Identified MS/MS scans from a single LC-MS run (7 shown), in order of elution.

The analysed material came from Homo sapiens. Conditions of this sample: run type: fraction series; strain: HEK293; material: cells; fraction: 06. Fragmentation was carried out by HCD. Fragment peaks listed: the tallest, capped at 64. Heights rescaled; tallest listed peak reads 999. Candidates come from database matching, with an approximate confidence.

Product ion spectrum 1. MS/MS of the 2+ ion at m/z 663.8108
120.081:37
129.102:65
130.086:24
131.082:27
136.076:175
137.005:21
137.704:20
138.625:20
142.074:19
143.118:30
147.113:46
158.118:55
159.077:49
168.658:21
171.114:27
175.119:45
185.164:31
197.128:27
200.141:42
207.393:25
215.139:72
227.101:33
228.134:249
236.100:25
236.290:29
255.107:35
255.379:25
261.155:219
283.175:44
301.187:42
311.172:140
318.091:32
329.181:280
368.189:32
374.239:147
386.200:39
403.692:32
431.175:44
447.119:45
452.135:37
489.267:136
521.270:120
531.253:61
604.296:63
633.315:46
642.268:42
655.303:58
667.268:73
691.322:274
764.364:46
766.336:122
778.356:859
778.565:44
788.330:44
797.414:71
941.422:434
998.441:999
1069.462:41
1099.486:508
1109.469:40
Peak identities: [(129.102, "y1-H2O"), (130.086, "y1-NH3"), (131.082, "internal-TG-CO"), (136.076, "imm Y"), (143.118, "internal-GL-CO"), (147.113, "y1"), (159.077, "internal-TG"), (171.114, "internal-GL"), (197.128, "internal-LT-H2O"), (200.141, "a3"), (215.139, "internal-LT"), (228.134, "b3"), (261.155, "y2"), (301.187, "a4"), (311.172, "b4-H2O"), (318.091, "internal-SDD"), (329.181, "b4"), (368.189, "b5-H2O"), (374.239, "y3"), (386.200, "b5"), (431.175, "internal-SDDI"), (489.267, "y4"), (531.253, "b6-H2O"), (604.296, "y5"), (655.303, "prec-NH3²⁺"), (691.322, "y6"), (778.356, "y7"), (941.422, "y8"), (998.441, "y9"), (1099.486, "y10")]
Candidate peptides:
1) GGLTGYSSDDINK | 0.99

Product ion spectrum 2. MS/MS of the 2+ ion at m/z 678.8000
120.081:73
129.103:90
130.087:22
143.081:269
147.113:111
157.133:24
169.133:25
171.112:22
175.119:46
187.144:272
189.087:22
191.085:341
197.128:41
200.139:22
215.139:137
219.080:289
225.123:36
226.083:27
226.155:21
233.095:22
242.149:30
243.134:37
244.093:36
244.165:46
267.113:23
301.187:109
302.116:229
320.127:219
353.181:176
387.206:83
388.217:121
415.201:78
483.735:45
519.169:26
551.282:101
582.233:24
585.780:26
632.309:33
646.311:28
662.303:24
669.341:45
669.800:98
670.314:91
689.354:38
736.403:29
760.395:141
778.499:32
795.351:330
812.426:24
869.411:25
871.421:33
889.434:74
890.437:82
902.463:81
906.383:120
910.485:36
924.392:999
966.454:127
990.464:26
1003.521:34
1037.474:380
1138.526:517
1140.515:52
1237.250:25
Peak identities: [(129.103, "y1-H2O"), (130.087, "y1-NH3"), (147.113, "y1"), (187.144, "internal-TI-CO"), (191.085, "a2"), (197.128, "internal-TI-H2O"), (215.139, "internal-TI"), (219.080, "b2"), (225.123, "internal-IE-H2O"), (226.155, "y2-H2O"), (233.095, "internal-MT"), (243.134, "internal-IE"), (244.165, "y2"), (301.187, "y3"), (302.116, "b3-H2O"), (320.127, "b3"), (388.217, "y4"), (415.201, "b4-H2O"), (551.282, "y5"), (669.800, "prec-H2O²⁺"), (795.351, "y7"), (906.383, "y8-H2O"), (924.392, "y8"), (1037.474, "y9"), (1138.526, "y10")]
Candidate peptides:
1) SMTIEDEYSGPK | 0.99

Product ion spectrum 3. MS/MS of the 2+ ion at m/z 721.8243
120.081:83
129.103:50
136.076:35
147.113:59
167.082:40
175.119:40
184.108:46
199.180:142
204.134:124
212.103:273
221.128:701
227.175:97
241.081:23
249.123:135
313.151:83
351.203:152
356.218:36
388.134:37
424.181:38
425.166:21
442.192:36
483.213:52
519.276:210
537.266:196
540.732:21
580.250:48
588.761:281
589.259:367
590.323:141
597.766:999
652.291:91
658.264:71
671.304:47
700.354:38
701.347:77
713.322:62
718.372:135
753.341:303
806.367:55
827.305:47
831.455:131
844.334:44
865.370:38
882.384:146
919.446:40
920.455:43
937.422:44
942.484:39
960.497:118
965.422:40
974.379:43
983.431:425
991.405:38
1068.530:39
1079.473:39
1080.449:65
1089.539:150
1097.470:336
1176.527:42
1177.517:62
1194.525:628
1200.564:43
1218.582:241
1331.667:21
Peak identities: [(120.081, "imm F"), (129.103, "y1-H2O"), (147.113, "y1"), (184.108, "internal-PN-CO"), (204.134, "y2"), (212.103, "internal-PN"), (221.128, "a2"), (249.123, "b2"), (313.151, "internal-PNT"), (351.203, "y3"), (442.192, "internal-PNTE"), (483.213, "y9-H2O²⁺"), (537.266, "y5"), (540.732, "y10-NH3²⁺"), (588.761, "y11-H2O²⁺"), (589.259, "y11-NH3²⁺"), (597.766, "y11²⁺"), (652.291, "y6"), (658.264, "internal-PNTETN[Deamidated]"), (671.304, "y12²⁺"), (753.341, "y7"), (882.384, "y8"), (965.422, "y9-H2O"), (983.431, "y9"), (1079.473, "y10-H2O"), (1080.449, "y10-NH3"), (1097.470, "y10"), (1194.525, "y11")]
Candidate peptides:
1) TFPNTETN[Deamidated]GEFGK | 0.99

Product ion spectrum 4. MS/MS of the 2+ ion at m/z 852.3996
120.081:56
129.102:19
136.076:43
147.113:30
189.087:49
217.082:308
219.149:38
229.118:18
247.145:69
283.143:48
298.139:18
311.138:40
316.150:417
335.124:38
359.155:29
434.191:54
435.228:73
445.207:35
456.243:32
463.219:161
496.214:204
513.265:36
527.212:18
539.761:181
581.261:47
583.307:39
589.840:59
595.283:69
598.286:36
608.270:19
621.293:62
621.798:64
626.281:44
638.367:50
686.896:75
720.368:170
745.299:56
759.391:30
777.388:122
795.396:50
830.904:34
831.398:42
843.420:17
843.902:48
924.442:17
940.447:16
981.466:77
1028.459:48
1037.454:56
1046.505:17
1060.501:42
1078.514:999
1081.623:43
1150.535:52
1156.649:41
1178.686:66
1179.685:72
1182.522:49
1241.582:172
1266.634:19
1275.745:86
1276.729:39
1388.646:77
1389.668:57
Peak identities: [(120.081, "imm F"), (136.076, "imm Y"), (189.087, "a2"), (217.082, "b2"), (219.149, "internal-VF-CO"), (229.118, "internal-EV"), (247.145, "internal-VF"), (283.143, "internal-FY-CO"), (298.139, "b3-H2O"), (311.138, "internal-FY"), (316.150, "b3"), (359.155, "y4"), (445.207, "b4-H2O"), (463.219, "b4"), (496.214, "y5"), (539.761, "y11²⁺"), (583.307, "internal-PGETVV"), (595.283, "y6"), (598.286, "a5"), (608.270, "b5-H2O"), (621.293, "y12²⁺"), (621.798, "y12²⁺ iso1"), (626.281, "b5"), (777.388, "y8-H2O"), (795.396, "y8"), (924.442, "y9"), (981.466, "y10"), (1060.501, "y11-H2O"), (1078.514, "y11"), (1241.582, "y12"), (1388.646, "y13")]
Candidate peptides:
1) SEVFYPGETVVHGPGE | 0.99

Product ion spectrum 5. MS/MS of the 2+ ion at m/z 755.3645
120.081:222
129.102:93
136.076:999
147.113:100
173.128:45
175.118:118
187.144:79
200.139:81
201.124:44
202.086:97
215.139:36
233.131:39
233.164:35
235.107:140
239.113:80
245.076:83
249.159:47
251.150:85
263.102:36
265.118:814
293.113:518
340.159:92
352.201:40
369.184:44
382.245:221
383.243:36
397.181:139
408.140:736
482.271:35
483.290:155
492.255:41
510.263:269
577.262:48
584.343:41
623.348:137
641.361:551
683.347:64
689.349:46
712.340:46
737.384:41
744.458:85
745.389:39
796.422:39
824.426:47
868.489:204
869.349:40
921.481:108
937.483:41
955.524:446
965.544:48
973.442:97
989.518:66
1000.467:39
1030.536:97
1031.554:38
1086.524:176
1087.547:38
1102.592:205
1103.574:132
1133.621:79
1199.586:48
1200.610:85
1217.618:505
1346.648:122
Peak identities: [(120.081, "imm F"), (136.076, "imm Y"), (235.107, "internal-FS"), (239.113, "internal-TH"), (245.076, "internal-ED"), (251.150, "internal-HL"), (263.102, "internal-DF"), (265.118, "a2"), (293.113, "b2"), (340.159, "internal-TTH"), (352.201, "internal-THL"), (382.245, "y3"), (397.181, "internal-GTTH"), (408.140, "b3"), (483.290, "y4"), (584.343, "y5"), (623.348, "y6-H2O"), (641.361, "y6"), (868.489, "y8"), (955.524, "y9"), (1102.592, "y10"), (1217.618, "y11"), (1346.648, "y12")]
Candidate peptides:
1) YEDFSNLGTTHLL | 0.99

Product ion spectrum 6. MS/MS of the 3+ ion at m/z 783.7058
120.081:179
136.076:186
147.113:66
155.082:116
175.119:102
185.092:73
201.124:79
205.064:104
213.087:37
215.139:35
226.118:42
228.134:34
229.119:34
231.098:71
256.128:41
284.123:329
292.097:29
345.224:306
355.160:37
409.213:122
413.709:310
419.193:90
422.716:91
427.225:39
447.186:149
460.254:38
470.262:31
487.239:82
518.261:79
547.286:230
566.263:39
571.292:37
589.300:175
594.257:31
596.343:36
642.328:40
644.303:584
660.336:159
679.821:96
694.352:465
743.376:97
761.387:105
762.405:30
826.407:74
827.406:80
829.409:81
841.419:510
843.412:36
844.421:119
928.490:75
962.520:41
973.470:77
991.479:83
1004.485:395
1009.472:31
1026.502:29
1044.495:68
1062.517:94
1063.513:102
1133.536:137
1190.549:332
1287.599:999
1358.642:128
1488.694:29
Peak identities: [(120.081, "imm F"), (136.076, "imm Y"), (155.082, "internal-PG"), (175.119, "y1"), (201.124, "internal-SL"), (205.064, "b2"), (213.087, "internal-TE-H2O"), (226.118, "internal-APG"), (231.098, "internal-TE"), (284.123, "internal-PGE"), (292.097, "b3"), (345.224, "y3"), (355.160, "internal-EAPG"), (447.186, "internal-PGEY"), (460.254, "y4"), (518.261, "b5"), (547.286, "y5"), (571.292, "b6-H2O"), (589.300, "b6"), (594.257, "internal-PGEYF"), (596.343, "b7-CH4SO"), (642.328, "b7-H2O"), (644.303, "y11²⁺"), (660.336, "b7"), (679.821, "y12²⁺"), (694.352, "y6"), (743.376, "b8-H2O"), (761.387, "b8"), (841.419, "y7"), (844.421, "b9-H2O"), (973.470, "b10-H2O"), (991.479, "b10"), (1004.485, "y8"), (1044.495, "b11-H2O"), (1062.517, "b11"), (1063.513, "b11 iso1"), (1133.536, "y9"), (1190.549, "y10"), (1287.599, "y11"), (1358.642, "y12")]
Candidate peptides:
1) M[Oxidation]GSLLAATTEAPGEYFFSDGIR | 0.99

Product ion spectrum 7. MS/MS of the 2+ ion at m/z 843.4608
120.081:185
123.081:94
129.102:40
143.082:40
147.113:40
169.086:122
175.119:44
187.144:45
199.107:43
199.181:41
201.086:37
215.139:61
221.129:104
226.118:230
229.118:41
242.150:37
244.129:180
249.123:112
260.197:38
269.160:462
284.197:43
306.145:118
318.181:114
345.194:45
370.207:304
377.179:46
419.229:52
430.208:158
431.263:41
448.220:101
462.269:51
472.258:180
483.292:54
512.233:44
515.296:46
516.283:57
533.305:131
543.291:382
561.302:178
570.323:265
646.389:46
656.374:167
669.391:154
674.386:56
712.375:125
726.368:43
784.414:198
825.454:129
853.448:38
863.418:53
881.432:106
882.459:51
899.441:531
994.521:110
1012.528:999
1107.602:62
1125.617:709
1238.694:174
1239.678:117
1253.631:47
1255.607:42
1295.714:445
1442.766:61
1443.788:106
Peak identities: [(120.081, "imm F"), (143.082, "b2"), (187.144, "internal-LT-CO"), (215.139, "internal-LT"), (221.129, "internal-TF-CO"), (226.118, "b3-H2O"), (229.118, "internal-LD"), (244.129, "b3"), (249.123, "internal-TF"), (269.160, "y2"), (284.197, "internal-GLI"), (306.145, "internal-TFG"), (318.181, "internal-FGL"), (370.207, "y3"), (377.179, "internal-ATFG"), (419.229, "internal-TFGL"), (430.208, "b5-H2O"), (431.263, "internal-FGLI"), (448.220, "b5"), (483.292, "y4"), (533.305, "a6"), (543.291, "b6-H2O"), (561.302, "b6"), (570.323, "y5"), (646.389, "a7"), (656.374, "b7-H2O"), (669.391, "y6"), (674.386, "b7"), (784.414, "y7"), (881.432, "y8-H2O"), (899.441, "y8"), (994.521, "y9-H2O"), (1012.528, "y9"), (1107.602, "y10-H2O"), (1125.617, "y10"), (1238.694, "y11"), (1295.714, "y12")]
Candidate peptides:
1) AATFGLILDDVSLTHL | 0.99